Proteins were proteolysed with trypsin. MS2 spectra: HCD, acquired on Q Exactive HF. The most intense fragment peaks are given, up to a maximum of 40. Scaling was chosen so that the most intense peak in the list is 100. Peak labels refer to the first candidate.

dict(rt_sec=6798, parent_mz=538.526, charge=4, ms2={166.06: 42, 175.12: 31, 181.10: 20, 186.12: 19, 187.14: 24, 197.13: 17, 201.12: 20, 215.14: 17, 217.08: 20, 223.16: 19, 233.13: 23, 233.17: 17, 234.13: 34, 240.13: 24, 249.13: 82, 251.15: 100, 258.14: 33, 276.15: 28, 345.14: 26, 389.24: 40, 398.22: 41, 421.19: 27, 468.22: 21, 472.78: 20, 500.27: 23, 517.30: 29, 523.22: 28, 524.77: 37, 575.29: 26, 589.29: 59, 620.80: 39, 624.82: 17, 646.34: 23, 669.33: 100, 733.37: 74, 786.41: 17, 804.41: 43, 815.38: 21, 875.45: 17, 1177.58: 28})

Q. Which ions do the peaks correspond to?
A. 276.15 = y2 | 389.24 = y3 | 517.30 = y4 | 646.34 = y5 | 733.37 = y6 | 804.41 = y7 | 875.45 = y8 | 251.15 = b2 | 398.22 = b3 | 524.77 = b8++ | 1177.58 = b9 | 589.29 = b9++ | 258.14 = y2-H2O | 500.27 = y4-NH3 | 223.16 = a2 | 217.08 = internal-SE | 345.14 = internal-SEQ | 523.22 = internal-PYFD

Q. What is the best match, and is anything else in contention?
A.
1. IHFKPYFDEVAASEQLEK: 99%

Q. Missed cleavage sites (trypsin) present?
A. No missed cleavages.